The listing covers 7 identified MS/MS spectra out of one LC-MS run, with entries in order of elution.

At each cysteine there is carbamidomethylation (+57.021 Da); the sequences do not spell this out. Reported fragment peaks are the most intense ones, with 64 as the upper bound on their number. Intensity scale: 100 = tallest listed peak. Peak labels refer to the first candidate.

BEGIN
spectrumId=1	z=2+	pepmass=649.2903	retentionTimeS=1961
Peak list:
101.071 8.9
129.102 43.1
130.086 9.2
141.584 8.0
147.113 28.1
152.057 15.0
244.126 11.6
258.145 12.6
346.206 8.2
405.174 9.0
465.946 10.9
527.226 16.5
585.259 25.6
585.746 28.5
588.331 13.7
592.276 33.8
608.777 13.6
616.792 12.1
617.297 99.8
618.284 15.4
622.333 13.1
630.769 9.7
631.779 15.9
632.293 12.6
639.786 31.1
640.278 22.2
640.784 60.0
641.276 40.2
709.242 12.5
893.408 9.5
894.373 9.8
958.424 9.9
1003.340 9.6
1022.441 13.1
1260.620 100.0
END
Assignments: 147.113 (y(1) +K); 893.408 (y(7)); 405.174 (b(3) +M[+15.9949]KE); 894.373 (b(7)); 1022.441 (b(8) +Q); 129.102 (y(1)-H2O); 130.086 (y(1)-NH3); 258.145 (y(2)-H2O); 617.297 (p-CH4SO 2+); 640.278 (p-H2O 2+); 640.784 (p-NH3 2+); 101.071 (imm Q)
Rank 1: M[+15.9949]KEM[+15.9949]NDLQEK
How sure: 0.90
Backbone bonds with an ion: 4 of 9 | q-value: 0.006 | Precursor neutral mass: 1296.566 Da | Order taken from the database: M1-E3, M4-L7

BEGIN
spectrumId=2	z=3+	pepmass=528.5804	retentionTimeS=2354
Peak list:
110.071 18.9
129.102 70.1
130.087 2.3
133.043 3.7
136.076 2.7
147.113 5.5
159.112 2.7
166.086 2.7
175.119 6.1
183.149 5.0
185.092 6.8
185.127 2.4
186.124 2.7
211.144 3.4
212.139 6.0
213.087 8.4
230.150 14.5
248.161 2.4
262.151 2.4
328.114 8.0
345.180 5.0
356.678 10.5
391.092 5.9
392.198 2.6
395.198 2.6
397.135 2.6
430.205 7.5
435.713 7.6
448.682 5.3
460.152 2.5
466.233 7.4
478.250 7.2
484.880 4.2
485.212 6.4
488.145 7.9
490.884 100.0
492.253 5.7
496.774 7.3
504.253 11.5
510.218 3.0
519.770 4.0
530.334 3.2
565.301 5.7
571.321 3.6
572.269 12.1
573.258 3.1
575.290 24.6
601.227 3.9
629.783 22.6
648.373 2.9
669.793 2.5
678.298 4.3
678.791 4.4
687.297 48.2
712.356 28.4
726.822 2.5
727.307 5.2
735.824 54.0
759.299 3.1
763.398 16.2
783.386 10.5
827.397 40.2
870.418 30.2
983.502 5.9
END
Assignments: 175.119 (y(1) +R); 262.151 (y(2) +S); 504.253 (y(4) +NQ); 575.290 (y(5) +A); 712.356 (y(6) +H); 356.678 (y(6) 2+); 783.386 (y(7) +A); 392.198 (y(7) 2+); 870.418 (y(8) +S); 435.713 (y(8) 2+); 983.502 (y(9) +I); 492.253 (y(9) 2+); 572.269 (y(10) 2+ +C); 629.783 (y(11) 2+ +D); 687.297 (y(12) 2+ +D); 735.824 (y(13) 2+ +P); 490.884 (y(13) 3+); 211.144 (b(2) +IP); 601.227 (b(5) +DDC); 678.298 (y(12)-H2O 2+); 726.822 (y(13)-H2O 2+); 727.307 (y(13)-NH3 2+); 183.149 (a(2)); 185.092 (PD-CO internal); 213.087 (PD internal); 328.114 (PDD internal); 391.092 (DDC internal); 488.145 (PDDC internal); 110.071 (imm H); 133.043 (imm C(cam))
Rank 1: IPDDCISAHANQSR
How sure: 0.99
Backbone bonds with an ion: 12 of 13 | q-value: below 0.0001 | Precursor neutral mass: 1582.719 Da | Order taken from the database: N11-Q12
Apparently also in the isolation window: TKDFVAM[+15.9949]TK, 2+, precursor 528.77. Ions: 147.113 (y(1)); 230.150 (b(2)); 248.161 (y(2)); 395.198 (y(3)); 466.233 (y(4)); 565.301 (y(5)); 827.397 (y(7))

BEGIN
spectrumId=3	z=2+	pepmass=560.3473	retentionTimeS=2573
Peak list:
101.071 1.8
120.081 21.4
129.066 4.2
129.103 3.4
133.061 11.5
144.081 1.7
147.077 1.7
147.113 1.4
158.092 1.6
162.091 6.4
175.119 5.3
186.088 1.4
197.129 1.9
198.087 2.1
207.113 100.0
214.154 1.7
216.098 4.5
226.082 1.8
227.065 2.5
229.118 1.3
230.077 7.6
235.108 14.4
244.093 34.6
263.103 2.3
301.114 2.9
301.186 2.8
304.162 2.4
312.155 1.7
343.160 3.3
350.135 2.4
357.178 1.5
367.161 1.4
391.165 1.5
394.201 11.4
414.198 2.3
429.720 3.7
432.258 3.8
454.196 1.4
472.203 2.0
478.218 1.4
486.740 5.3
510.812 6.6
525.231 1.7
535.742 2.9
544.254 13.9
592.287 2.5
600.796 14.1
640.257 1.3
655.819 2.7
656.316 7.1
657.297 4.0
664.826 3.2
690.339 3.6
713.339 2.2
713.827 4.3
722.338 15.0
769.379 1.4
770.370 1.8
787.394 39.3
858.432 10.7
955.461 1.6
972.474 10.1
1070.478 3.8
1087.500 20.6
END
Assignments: 147.113 (y(1) +K); 301.186 (y(3) +PG); 510.812 (y(11) 2+); 197.129 (b(2) +VP); 129.103 (y(1)-H2O)
Rank 1: VPGGGLKPIPGK
How sure: 0.90
Backbone bonds with an ion: 4 of 11 | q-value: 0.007 | Precursor neutral mass: 1118.680 Da | Order taken from the database: G3-I9, P10-G11

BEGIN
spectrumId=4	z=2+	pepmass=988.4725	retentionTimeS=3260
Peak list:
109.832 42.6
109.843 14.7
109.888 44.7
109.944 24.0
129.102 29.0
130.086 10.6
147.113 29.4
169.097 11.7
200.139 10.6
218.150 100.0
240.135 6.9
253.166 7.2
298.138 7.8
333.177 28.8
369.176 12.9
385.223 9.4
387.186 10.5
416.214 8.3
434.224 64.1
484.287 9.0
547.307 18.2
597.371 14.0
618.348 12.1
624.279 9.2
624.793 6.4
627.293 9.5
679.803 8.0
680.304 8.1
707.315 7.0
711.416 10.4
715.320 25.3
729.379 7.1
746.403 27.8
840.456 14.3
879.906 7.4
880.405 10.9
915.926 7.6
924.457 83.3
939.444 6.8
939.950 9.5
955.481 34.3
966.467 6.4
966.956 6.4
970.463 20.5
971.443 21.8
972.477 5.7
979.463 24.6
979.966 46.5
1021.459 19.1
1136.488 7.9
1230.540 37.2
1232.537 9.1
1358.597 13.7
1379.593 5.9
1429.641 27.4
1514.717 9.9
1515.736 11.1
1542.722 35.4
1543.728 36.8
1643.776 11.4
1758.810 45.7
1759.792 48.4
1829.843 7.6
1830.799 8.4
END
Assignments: 147.113 (y(1) +K); 218.150 (y(2) +A); 333.177 (y(3) +D); 434.224 (y(4) +T); 547.307 (y(5) +I); 618.348 (y(6) +A); 746.403 (y(7) +Q); 1021.459 (y(9) +CD); 1136.488 (y(10) +D); 385.223 (b(3) +IRD); 484.287 (b(4) +V); 597.371 (b(5) +L); 711.416 (b(6) +N); 840.456 (b(7) +E); 955.481 (b(8) +D); 1230.540 (b(10) +CD); 1358.597 (b(11) +Q); 679.803 (b(11) 2+); 1429.641 (b(12) +A); 715.320 (b(12) 2+); 1542.722 (b(13) +I); 1643.776 (b(14) +T); 1758.810 (b(15) +D); 879.906 (b(15) 2+); 1829.843 (b(16) +A); 129.102 (y(1)-H2O); 130.086 (y(1)-NH3); 200.139 (y(2)-H2O); 416.214 (y(4)-H2O); 729.379 (y(7)-NH3); 253.166 (b(2)-NH3); 1514.717 (a(13)); 979.463 (p-H2O 2+); 979.966 (p-NH3 2+); 680.304 (b(11) 2+ M+1); 880.405 (b(15) 2+ M+1); 1543.728 (b(13) M+1)
Rank 1: IRDVLNEDCDQAITDAK
How sure: 0.99
Backbone bonds with an ion: 13 of 16 | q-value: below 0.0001 | Precursor neutral mass: 1974.930 Da | Order taken from the database: I1-D3, C9-D10

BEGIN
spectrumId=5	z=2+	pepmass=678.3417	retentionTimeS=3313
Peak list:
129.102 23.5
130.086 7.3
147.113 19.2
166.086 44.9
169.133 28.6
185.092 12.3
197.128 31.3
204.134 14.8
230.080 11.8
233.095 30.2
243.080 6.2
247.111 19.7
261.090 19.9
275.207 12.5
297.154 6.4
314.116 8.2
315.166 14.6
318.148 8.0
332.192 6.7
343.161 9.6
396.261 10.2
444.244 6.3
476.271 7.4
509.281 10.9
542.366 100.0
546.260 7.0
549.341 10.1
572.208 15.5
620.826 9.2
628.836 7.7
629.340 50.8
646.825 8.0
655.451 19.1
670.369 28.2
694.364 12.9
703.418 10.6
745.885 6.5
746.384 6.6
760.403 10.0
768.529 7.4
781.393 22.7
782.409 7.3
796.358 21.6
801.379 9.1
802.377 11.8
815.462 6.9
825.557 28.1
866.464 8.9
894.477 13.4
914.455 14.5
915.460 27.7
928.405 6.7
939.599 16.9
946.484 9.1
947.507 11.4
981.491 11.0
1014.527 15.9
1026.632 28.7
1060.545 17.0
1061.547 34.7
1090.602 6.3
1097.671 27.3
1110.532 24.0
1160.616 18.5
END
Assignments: 147.113 (y(1) +K); 444.244 (y(4) +PAE); 801.379 (y(7) +QDN); 914.455 (y(8) +L); 230.080 (b(3) +GDG); 343.161 (b(4) +L); 129.102 (y(1)-H2O); 130.086 (y(1)-NH3); 315.166 (a(4))
Rank 1: GDGLVLQDNPAEK
How sure: 0.90
Backbone bonds with an ion: 6 of 12 | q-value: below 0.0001 | Protein match: Aspartate-semialdehyde dehydrogenase (asd, A0A6N2X5W9) | Precursor neutral mass: 1354.669 Da | Order taken from the database: G1-G3, Q7-N9, P10-E12
Apparently also in the isolation window: VM[+15.9949]EDYGAVTEVK, 2+, precursor 678.82. Ions: 247.111 (b(2)); 476.271 (y(4)); 866.464 (y(8)); 981.491 (y(9)); 1110.532 (y(10))

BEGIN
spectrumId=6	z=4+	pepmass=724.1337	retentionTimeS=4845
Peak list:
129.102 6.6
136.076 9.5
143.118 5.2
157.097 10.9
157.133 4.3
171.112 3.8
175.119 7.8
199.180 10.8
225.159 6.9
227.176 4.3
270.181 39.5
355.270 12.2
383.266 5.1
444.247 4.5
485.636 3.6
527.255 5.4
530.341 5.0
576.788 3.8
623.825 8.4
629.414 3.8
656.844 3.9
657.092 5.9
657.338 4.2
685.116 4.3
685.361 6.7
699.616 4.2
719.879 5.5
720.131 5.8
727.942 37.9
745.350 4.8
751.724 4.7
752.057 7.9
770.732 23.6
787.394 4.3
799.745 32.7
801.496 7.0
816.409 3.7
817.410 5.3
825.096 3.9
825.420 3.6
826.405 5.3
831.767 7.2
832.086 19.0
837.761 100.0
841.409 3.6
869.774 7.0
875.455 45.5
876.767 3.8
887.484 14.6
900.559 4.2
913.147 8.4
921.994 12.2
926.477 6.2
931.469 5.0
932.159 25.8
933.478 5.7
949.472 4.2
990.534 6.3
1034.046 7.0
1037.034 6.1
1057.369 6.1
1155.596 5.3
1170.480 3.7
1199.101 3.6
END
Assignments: 175.119 (y(1) +R); 530.341 (y(4) +INK); 629.414 (y(5) +V); 801.496 (y(7) +TA); 900.559 (y(8) +V); 727.942 (y(13) 2+); 485.636 (y(13) 3+); 921.994 (y(17) 2+); 990.534 (y(18) 2+ +H); 1034.046 (y(19) 2+ +S); 751.724 (y(21) 3+ +GE); 1155.596 (y(22) 2+ +G); 770.732 (y(22) 3+); 1199.101 (y(23) 2+ +S); 799.745 (y(23) 3+); 837.761 (y(24) 3+ +N); 875.455 (y(25) 3+ +I); 656.844 (y(25) 4+); 913.147 (y(26) 3+ +L); 685.116 (y(26) 4+); 932.159 (y(27) 3+ +G); 157.097 (b(2) +VG); 270.181 (b(3) +L); 383.266 (b(4) +I); 129.102 (a(2)); 355.270 (a(4)); 719.879 (p-NH3 4+); 143.118 (GL-CO internal); 171.112 (GL internal); 199.180 (LI-CO internal); 227.176 (LI internal); 657.092 (y(25) 4+ M+1); 657.338 (y(25) 4+ M+2); 685.361 (y(26) 4+ M+1); 720.131 (p-NH3 4+ M+1); 752.057 (y(21) 3+ M+1)
Rank 1: VGLINSGGESHGESDLRDAVVTAVINKR
How sure: 0.99
Backbone bonds with an ion: 16 of 27 | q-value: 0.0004 | Precursor neutral mass: 2892.506 Da | Order taken from the database: G8-E9, G12-D15, L16-V20, T22-A23, I25-K27

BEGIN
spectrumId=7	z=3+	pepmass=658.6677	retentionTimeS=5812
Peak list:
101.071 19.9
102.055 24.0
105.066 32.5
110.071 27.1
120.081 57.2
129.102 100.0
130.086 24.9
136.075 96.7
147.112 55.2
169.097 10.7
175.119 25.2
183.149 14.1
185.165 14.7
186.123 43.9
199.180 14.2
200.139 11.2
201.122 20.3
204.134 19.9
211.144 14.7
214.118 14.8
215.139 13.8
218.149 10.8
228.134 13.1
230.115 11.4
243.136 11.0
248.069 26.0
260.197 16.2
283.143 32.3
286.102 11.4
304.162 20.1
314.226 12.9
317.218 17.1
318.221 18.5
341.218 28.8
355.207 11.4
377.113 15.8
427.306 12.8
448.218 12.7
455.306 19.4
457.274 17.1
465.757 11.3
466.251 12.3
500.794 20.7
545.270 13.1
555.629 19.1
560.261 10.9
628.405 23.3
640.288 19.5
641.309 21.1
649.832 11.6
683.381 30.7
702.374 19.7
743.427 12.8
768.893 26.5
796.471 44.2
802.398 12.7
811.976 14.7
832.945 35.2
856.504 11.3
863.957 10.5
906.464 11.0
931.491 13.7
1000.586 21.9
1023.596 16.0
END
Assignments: 147.112 (y(1) +K); 218.149 (y(2) +A); 355.207 (y(3) +H); 683.381 (y(6) +SQL); 796.471 (y(7) +L); 1023.596 (y(9) +NI); 863.957 (y(15) 2+); 248.069 (b(2) +SC); 377.113 (b(3) +E); 129.102 (y(1)-H2O); 130.086 (y(1)-NH3); 200.139 (y(2)-H2O); 201.122 (y(2)-NH3); 341.218 (NIL internal); 101.071 (imm Q); 102.055 (imm E); 110.071 (imm H); 120.081 (imm F)
Rank 1: SCELEGFQNILSQLHAK
How sure: 0.90
Backbone bonds with an ion: 8 of 16 | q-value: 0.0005 | Precursor neutral mass: 1972.981 Da | Order taken from the database: S1-C2, L4-Q8, N9-I10, S12-L14

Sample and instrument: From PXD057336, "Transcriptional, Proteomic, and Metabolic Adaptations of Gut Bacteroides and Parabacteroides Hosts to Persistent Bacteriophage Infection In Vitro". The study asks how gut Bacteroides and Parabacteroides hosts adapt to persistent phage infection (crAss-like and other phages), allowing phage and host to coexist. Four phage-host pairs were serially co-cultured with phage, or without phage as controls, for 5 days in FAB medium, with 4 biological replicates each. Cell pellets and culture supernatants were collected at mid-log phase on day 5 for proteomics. Pellets and lyophilized supernatants were lysed in SDS/TEAB, reduced with DTT, alkylated with IAA and trypsin-digested on S-Trap columns. 1D nanoLC-MS/MS ran on a 75 cm C18 column with a 140 min gradient on an Orbitrap Exploris 480, top-15 DDA. Peptides were generated by digestion with trypsin. Which instrument and fragmentation? Orbitrap Exploris 480 and HCD.